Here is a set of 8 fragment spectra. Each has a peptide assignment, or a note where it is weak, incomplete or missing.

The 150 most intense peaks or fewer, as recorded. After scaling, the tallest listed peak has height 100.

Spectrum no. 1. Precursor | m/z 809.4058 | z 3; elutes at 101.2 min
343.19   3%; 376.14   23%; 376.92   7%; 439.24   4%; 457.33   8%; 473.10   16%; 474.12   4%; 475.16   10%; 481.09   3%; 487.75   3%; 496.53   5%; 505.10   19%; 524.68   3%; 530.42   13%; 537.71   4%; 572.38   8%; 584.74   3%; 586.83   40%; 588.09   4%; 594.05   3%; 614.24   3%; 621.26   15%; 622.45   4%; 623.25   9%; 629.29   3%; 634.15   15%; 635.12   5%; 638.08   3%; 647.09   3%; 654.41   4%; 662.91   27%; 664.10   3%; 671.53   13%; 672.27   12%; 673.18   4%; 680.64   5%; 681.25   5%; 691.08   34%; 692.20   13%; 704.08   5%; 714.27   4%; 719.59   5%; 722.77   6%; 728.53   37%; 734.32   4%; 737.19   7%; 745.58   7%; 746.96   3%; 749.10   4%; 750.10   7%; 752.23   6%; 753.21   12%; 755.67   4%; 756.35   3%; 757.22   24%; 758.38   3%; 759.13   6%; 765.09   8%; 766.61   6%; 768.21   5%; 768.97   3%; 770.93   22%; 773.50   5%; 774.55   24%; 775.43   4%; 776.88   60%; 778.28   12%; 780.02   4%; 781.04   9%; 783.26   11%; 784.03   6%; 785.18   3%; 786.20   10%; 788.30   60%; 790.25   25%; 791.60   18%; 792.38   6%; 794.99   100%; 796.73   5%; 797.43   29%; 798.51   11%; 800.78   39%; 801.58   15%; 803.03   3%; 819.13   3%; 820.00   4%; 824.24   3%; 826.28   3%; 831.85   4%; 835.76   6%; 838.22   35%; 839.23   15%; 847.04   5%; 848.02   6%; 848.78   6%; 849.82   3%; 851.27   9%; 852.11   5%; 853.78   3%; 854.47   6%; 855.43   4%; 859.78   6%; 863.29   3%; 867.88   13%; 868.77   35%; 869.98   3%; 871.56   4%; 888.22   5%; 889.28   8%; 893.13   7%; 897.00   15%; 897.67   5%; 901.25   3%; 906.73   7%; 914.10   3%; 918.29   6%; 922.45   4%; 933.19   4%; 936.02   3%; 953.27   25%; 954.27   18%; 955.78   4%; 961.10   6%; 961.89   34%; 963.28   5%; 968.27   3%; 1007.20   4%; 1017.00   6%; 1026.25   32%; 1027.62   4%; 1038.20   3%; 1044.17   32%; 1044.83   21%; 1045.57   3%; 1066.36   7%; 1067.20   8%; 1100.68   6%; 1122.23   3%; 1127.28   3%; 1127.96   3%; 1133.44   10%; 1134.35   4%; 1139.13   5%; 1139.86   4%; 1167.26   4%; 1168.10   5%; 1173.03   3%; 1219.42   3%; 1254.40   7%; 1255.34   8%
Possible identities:
  [TMT6plex]-LHS[Phospho]SNPNLSTLDFGEEK[TMT6plex] | 60%
  [TMT6plex]-LHSS[Phospho]NPNLSTLDFGEEK[TMT6plex] | 40%
Ion assignments (best match):
376.14,y1
473.10,b6 2+
505.10,y2
537.71,b8-H3PO4 2+
586.83,b8 2+
621.26,b9-H2O 2+
634.15,y3
635.12,y3 13C
647.09,b3
691.08,y4
692.20,y4 13C
776.88,parent-H3PO4 3+
786.20,b12-NH3 2+ or b12-H2O 2+
790.25,y12 2+
794.99,b12 2+
838.22,y5
839.23,y5 13C
868.77,b13 2+
897.00,b14 2+
953.27,y6
954.27,y6 13C
961.89,b15 2+
1026.25,b16 2+
1066.36,y7
1254.40,y9

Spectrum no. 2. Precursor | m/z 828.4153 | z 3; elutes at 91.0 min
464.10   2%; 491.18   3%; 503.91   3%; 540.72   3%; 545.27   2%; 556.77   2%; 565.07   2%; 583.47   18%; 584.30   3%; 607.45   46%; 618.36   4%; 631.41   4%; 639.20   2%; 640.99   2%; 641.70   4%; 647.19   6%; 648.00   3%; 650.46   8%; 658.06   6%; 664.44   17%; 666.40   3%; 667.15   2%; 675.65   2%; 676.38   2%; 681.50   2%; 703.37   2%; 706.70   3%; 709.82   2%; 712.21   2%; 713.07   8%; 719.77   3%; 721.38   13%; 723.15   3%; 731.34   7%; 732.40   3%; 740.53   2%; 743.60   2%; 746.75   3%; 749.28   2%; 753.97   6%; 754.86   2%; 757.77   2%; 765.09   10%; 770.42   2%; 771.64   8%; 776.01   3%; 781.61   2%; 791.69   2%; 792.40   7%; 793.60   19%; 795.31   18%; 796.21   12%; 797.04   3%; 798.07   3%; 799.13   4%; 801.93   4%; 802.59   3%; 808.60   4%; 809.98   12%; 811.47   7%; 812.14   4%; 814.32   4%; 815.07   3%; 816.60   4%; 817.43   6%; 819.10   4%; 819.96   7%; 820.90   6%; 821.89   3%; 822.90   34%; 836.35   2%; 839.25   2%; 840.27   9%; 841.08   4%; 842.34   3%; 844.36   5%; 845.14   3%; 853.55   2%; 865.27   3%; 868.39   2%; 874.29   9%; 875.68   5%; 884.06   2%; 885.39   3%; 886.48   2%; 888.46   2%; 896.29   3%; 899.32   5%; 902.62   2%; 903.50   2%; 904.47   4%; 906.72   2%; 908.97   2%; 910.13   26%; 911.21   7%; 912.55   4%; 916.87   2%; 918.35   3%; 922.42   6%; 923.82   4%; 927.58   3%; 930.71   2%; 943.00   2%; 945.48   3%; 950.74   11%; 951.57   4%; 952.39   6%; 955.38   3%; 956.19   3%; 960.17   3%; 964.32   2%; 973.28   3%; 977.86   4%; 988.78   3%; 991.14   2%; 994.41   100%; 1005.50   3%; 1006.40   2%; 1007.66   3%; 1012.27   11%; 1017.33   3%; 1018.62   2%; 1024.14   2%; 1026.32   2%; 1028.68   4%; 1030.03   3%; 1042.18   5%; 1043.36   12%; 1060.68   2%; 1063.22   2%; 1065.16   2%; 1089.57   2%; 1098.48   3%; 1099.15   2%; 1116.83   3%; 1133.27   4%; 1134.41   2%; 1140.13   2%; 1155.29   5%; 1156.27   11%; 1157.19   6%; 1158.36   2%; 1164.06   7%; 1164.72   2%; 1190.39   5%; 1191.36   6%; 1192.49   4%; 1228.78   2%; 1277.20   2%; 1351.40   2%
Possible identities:
  [TMT6plex]-FLQLLC[Carbamidomethyl]EGHNSDFQNYLR | 99%
Calculated monoisotopic mass: 2482.2266 Da; Precursor mass error: -1.0 ppm; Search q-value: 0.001
Ion assignments:
618.36,b3
664.44,b9 2+
721.38,b10 2+
765.09,b11 2+
840.27,y6
841.08,y6 13C
844.36,b5
950.74,b14-H2O 2+
955.38,y7
1156.27,y9
1157.19,y9 13C

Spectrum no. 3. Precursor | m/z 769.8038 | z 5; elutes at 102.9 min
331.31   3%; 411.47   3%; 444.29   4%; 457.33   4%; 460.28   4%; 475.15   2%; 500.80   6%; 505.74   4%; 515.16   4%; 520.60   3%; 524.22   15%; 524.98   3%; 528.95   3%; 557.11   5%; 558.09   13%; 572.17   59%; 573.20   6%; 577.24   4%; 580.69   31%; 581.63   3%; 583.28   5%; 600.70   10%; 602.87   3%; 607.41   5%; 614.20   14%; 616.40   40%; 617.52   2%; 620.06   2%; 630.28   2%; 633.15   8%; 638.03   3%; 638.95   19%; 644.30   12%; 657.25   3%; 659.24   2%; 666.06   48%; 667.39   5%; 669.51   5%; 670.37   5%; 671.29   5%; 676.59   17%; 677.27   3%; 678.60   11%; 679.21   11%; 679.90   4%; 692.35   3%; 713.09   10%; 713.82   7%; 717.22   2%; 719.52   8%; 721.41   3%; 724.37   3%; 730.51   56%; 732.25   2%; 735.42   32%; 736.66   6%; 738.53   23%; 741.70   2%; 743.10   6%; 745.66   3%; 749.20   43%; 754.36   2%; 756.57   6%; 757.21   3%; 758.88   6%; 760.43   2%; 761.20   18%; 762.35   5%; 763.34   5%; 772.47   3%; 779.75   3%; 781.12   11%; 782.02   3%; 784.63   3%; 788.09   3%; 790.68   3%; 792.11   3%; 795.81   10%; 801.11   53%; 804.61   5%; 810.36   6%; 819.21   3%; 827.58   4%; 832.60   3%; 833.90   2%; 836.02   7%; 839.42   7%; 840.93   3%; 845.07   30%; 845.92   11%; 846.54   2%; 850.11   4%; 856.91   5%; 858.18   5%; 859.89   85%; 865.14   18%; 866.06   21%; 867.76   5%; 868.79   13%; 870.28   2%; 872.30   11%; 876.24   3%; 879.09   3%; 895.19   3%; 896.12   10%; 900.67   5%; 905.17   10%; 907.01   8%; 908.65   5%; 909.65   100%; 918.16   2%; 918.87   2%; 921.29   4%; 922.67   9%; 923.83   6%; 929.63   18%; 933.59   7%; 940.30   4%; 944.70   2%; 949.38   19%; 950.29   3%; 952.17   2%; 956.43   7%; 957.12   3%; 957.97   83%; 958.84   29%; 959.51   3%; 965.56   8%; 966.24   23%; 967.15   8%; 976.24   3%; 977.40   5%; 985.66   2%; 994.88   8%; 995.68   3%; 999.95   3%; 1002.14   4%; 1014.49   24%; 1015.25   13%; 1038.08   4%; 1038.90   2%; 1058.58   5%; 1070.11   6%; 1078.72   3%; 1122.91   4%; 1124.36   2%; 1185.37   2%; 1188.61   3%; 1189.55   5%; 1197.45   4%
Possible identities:
  [TMT6plex]-RLEAGYQIAVETEQIGQEMLENLSHDREK[TMT6plex] | 99%
Calculated monoisotopic mass: 3843.9831 Da; Precursor mass error: -0.1 ppm; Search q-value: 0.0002
Ion assignments:
524.22,b7 2+
580.69,b8 2+
616.40,b9 2+
644.30,y3-NH3
666.06,b10 2+
679.21,y9 2+
730.51,b11 2+
735.42,y10 2+
738.53,b5-H2O
781.12,b12 2+
801.11,y11 2+
872.30,y20 3+
896.12,y21 3+
909.65,b14 2+
929.63,y13 2+
957.97,y14 2+
966.24,b15 2+
1014.49,y15 2+

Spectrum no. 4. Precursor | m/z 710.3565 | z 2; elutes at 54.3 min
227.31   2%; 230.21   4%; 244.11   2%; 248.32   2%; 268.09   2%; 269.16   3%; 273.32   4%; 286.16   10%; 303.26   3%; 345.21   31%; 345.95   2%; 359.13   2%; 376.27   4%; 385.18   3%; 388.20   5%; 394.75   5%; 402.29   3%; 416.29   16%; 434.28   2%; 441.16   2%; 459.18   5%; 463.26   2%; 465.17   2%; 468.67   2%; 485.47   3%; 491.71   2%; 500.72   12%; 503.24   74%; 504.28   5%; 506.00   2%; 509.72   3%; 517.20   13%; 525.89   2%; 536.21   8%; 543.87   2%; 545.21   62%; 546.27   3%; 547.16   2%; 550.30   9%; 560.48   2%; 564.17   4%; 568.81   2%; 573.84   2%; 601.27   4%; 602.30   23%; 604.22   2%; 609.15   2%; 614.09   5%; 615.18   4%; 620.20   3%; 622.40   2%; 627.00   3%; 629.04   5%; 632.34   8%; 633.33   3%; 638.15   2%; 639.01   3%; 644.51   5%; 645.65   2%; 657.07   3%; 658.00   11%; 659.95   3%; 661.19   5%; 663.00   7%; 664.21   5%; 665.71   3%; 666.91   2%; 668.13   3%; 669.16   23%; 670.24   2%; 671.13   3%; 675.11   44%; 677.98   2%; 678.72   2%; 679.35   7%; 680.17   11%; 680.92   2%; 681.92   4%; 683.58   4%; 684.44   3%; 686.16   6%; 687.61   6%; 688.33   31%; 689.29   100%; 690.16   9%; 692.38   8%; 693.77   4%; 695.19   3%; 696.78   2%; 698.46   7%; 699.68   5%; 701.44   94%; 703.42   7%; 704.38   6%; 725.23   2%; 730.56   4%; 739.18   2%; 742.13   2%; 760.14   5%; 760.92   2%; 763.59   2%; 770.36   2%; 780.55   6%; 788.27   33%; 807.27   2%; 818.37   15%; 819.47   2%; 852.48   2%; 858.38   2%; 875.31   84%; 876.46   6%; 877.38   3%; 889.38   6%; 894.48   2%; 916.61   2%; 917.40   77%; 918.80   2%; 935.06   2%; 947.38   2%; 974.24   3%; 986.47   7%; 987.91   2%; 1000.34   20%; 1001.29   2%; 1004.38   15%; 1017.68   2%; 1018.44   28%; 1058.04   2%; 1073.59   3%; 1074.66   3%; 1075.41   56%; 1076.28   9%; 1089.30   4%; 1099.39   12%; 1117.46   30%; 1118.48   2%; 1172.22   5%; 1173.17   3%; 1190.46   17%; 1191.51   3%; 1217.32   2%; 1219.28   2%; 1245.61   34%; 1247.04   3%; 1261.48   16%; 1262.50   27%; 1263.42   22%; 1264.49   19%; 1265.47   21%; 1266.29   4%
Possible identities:
  [TMT6plex]-DAEGWETVQR | 99%
Calculated monoisotopic mass: 1418.6993 Da; Precursor mass error: -0.6 ppm; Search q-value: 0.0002
Ion assignments:
286.16,y2-NH3
303.26,y2
345.21,b1
385.18,y3-NH3
388.20,a2
402.29,y3
416.29,b2
503.24,y4
504.28,y4 13C
517.20,a3
545.21,b3
546.27,b3 13C
602.30,b4
632.34,y5
633.33,y5 13C
701.44,parent-H2O 2+
770.36,b5-H2O
788.27,b5
818.37,y6
819.47,y6 13C
858.38,y7-NH3
875.31,y7
876.46,y7 13C
917.40,b6
986.47,y8-H2O
1000.34,b7-H2O
1001.29,b7-H2O 13C
1004.38,y8
1018.44,b7
1075.41,y9
1076.28,y9 13C
1099.39,b8-H2O
1117.46,b8
1118.48,b8 13C
1245.61,b9

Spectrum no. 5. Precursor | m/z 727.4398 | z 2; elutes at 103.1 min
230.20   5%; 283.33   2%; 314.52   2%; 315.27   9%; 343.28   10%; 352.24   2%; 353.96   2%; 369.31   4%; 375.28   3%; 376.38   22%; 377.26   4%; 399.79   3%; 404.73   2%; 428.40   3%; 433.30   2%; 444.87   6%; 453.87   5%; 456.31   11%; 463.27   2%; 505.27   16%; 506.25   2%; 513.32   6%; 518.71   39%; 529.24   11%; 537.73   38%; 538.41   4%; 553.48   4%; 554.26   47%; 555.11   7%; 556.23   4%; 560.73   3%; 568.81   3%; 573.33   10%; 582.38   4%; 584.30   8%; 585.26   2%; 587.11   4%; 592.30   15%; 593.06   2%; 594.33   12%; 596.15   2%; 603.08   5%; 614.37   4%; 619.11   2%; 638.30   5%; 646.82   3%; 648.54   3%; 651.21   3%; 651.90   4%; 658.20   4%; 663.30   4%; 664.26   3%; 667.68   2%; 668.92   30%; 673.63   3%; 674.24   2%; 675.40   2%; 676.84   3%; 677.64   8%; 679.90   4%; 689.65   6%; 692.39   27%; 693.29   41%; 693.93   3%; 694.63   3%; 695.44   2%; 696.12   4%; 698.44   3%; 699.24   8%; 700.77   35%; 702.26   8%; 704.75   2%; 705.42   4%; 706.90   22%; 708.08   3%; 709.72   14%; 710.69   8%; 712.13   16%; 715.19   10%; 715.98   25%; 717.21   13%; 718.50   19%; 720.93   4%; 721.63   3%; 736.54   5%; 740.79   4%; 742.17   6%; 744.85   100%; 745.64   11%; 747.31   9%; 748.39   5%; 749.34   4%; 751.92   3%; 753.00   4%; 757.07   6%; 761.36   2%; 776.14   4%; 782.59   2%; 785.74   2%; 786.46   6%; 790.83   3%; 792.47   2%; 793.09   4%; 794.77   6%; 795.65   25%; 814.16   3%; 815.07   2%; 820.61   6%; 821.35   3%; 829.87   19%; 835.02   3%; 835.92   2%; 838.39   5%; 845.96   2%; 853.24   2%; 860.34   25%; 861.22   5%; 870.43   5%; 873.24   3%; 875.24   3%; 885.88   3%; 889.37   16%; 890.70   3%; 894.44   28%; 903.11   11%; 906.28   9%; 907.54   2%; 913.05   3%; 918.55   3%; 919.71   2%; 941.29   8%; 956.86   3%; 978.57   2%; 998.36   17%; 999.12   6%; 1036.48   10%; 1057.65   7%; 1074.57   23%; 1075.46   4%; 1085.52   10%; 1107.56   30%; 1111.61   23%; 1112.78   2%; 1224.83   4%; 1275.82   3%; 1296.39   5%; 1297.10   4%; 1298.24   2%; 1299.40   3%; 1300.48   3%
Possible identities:
  [TMT6plex]-LIGAYLPQPPR | 90%
Calculated monoisotopic mass: 1452.8656 Da; Precursor mass error: -0.4 ppm; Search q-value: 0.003
Ion assignments:
315.27,a1
343.28,b1
456.31,b2
513.32,b3
584.30,b4
585.26,b4 13C
594.33,y5
718.50,parent-H2O 2+
747.31,b5
748.39,b5 13C
860.34,b6
861.22,b6 13C
870.43,y7
941.29,y8
998.36,y9
1085.52,b8
1111.61,y10
1112.78,y10 13C

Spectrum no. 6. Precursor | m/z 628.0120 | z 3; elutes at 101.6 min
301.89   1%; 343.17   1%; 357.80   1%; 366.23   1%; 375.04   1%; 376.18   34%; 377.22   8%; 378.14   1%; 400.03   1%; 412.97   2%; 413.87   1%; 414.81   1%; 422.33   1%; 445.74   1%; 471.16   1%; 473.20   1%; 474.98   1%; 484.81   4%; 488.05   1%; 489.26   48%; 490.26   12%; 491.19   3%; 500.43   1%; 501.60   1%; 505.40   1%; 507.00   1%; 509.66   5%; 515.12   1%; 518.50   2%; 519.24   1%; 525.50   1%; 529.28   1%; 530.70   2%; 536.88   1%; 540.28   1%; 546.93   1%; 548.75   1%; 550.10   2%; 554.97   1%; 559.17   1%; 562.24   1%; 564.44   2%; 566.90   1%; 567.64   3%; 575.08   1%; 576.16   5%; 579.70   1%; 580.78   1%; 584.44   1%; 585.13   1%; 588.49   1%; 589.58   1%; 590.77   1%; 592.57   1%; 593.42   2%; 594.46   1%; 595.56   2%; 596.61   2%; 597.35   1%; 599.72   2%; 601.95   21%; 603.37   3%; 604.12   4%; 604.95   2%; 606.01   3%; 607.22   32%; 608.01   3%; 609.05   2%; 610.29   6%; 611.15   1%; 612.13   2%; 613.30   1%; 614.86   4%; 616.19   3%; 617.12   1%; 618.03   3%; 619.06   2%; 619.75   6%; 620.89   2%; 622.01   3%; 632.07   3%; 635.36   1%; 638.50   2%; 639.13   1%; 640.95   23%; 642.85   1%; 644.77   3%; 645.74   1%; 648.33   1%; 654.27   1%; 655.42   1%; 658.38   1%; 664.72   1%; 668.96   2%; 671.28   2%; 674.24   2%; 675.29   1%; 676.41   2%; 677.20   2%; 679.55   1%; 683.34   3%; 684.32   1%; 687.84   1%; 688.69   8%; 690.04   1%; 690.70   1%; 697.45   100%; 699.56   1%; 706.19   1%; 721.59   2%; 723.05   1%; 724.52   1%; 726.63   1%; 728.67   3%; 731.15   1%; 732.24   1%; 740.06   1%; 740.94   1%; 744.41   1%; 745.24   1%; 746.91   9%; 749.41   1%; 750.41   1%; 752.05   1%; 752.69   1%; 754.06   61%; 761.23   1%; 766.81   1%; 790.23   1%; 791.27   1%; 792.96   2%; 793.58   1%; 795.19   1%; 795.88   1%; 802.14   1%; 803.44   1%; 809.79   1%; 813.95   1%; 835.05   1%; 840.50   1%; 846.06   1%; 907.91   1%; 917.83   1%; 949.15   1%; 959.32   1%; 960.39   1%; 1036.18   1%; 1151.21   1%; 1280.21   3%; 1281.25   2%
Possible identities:
  [TMT6plex]-IFSEENSDEIIK[TMT6plex] | 99%
Calculated monoisotopic mass: 1881.0137 Da; Precursor mass error: +0.2 ppm; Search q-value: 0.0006
Ion assignments:
376.18,y1
377.22,y1 13C
489.26,y2
509.66,b7-H2O 2+
576.16,b8 2+
640.95,b9 2+
697.45,b10 2+
754.06,b11 2+

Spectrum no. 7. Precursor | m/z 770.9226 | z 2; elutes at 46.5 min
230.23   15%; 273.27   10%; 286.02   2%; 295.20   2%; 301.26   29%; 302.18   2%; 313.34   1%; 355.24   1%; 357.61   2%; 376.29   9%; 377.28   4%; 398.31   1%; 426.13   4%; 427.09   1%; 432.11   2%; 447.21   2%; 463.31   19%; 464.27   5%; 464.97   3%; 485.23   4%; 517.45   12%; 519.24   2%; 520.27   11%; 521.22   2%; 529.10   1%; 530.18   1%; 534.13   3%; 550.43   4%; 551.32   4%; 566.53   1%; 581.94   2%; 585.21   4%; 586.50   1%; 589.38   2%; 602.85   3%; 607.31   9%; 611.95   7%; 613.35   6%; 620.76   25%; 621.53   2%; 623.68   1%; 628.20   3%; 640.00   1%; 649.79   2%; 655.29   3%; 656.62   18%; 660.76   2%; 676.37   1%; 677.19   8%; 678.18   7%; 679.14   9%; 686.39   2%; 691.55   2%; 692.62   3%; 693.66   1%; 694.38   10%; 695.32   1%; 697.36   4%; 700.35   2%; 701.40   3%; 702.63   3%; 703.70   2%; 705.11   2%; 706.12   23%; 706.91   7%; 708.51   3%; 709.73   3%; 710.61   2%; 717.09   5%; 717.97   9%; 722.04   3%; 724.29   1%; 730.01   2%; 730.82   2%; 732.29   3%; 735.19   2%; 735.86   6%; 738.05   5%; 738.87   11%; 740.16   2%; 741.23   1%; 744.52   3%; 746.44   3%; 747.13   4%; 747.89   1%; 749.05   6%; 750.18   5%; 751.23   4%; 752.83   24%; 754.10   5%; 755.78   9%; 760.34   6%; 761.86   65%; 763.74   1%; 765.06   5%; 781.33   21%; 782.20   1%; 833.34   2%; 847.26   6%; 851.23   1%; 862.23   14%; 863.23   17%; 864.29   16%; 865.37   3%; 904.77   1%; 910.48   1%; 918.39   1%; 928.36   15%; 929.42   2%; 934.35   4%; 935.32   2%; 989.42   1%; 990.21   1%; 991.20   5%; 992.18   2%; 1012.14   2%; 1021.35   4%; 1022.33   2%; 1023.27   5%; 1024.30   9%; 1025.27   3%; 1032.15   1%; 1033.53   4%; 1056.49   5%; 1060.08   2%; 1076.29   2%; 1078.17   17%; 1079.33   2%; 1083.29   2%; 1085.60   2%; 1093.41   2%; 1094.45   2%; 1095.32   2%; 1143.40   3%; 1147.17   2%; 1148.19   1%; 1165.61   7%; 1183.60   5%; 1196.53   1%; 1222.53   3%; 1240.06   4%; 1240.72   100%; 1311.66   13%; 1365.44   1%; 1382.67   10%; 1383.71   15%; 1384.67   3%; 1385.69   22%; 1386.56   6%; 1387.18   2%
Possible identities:
  [TMT6plex]-APSQFSSSGSK[TMT6plex] | 99%
Calculated monoisotopic mass: 1539.8299 Da; Precursor mass error: +0.5 ppm; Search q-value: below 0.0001
Ion assignments:
273.27,a1
301.26,b1
376.29,y1
463.31,y2
464.27,y2 13C
485.23,b3
520.27,y3
521.22,y3 13C
607.31,y4
613.35,b4
620.76,y10 2+
694.38,y5
695.32,y5 13C
760.34,b5
761.86,parent-H2O 2+
781.33,y6
782.20,y6 13C
928.36,y7
929.42,y7 13C
934.35,b7
935.32,b7 13C
1021.35,b8
1022.33,b8 13C
1056.49,y8
1143.40,y9
1165.61,b10
1222.53,y10-H2O
1240.72,y10

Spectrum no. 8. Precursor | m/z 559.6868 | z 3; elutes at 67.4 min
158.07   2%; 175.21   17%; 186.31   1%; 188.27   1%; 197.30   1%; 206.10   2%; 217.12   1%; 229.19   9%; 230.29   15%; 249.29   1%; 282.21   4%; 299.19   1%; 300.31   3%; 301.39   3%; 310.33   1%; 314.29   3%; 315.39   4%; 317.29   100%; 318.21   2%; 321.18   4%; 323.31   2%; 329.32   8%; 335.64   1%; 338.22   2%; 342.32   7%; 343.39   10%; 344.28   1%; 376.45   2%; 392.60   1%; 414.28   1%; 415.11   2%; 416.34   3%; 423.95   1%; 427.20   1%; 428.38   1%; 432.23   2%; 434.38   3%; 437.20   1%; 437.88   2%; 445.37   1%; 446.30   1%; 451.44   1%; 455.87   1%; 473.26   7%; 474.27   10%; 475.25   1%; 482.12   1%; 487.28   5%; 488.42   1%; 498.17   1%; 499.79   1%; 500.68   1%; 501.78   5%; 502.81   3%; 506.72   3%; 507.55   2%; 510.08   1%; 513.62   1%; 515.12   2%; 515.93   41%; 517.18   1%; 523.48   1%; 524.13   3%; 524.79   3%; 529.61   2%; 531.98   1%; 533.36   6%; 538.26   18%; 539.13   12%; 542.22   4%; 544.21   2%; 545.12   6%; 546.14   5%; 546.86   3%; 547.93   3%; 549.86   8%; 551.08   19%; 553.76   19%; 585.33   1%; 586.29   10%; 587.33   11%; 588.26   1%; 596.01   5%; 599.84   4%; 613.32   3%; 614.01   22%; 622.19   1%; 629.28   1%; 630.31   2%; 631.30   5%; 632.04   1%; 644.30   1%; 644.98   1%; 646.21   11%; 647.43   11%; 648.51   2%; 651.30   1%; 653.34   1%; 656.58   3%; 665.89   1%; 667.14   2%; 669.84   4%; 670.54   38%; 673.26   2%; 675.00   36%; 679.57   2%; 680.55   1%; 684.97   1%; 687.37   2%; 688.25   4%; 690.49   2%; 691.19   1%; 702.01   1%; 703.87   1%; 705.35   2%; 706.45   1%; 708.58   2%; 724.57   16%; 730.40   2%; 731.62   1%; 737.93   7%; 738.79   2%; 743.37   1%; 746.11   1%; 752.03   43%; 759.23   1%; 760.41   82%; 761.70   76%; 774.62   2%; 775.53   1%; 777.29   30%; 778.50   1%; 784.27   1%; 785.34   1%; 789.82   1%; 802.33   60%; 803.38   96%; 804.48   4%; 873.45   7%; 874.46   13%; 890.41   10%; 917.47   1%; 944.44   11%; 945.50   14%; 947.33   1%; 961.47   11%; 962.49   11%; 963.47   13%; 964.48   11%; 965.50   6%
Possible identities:
  [TMT6plex]-VSAVSK[TMT6plex]PVLYR | 99%
Calculated monoisotopic mass: 1676.0391 Da; Precursor mass error: -0.3 ppm; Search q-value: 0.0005
Ion assignments:
175.21,y1
321.18,y2-NH3
329.32,b1
338.22,y2
416.34,b2
487.28,b3
488.42,b3 13C
515.93,b6 2+
553.76,parent-H2O 3+
586.29,b4
596.01,y8 2+
614.01,b8 2+
647.43,y5
648.51,y5 13C
670.54,b9 2+
675.00,y10 2+
752.03,b10 2+

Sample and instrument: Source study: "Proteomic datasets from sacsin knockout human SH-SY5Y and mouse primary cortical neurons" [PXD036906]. Species sampled: Mus musculus. Enzyme used for proteolysis: trypsin. For these spectra the fragmentation method was CID. MS2 resolution: low (0.5 m/z tolerance).